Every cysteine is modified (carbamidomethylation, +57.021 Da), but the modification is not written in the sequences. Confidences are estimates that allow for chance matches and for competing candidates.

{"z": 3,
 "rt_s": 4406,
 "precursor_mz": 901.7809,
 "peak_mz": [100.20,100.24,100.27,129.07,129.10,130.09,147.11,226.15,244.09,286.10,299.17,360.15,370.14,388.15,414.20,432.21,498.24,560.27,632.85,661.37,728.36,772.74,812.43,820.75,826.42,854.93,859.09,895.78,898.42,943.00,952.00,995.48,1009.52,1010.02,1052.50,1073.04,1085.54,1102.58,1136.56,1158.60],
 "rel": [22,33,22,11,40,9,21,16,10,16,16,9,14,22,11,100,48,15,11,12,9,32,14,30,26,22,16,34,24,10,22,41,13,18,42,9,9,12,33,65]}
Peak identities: 432.21 (y4), 1158.60 (y25^2), 498.24 (y11^2), 1052.50 (y12), 995.48 (y11), 129.10 (y1-H2O), 895.78 (p-H2O^3), 1136.56 (b26^2), 820.75 (y27^3), 826.42 (b18^2), 898.42 (y10), 952.00 (y21^2), 854.93 (b19^2), 388.15 (b5), 147.11 (y1), 1010.02 (y22^2+i), 286.10 (internal-P[Oxidation]GD), 859.09 (y28^3), 299.17 (internal-P[Oxidation]GK), 560.27 (y6), 370.14 (b5-H2O), 1009.52 (y22^2), 129.07 (b2), 414.20 (y4-H2O), 943.00 (y21-H2O^2), 244.09 (b3), 728.36 (y8), 130.09 (y1-NH3), 360.15 (a5)
Peptide: GADGSP[Oxidation]GKDGVRGLTGPIGPP[Oxidation]GPAGAP[Oxidation]GDK
Assignment confidence: 40%
Alternatives: something unlisted (60%)

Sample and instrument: The origin of the sample is Homo sapiens. Conditions of this sample: material: brain; extract: sarkosyl-insoluble fraction; method: label-free LC-MS/MS, Q Exactive Plus. Digestion protease: trypsin. Fragmented by HCD.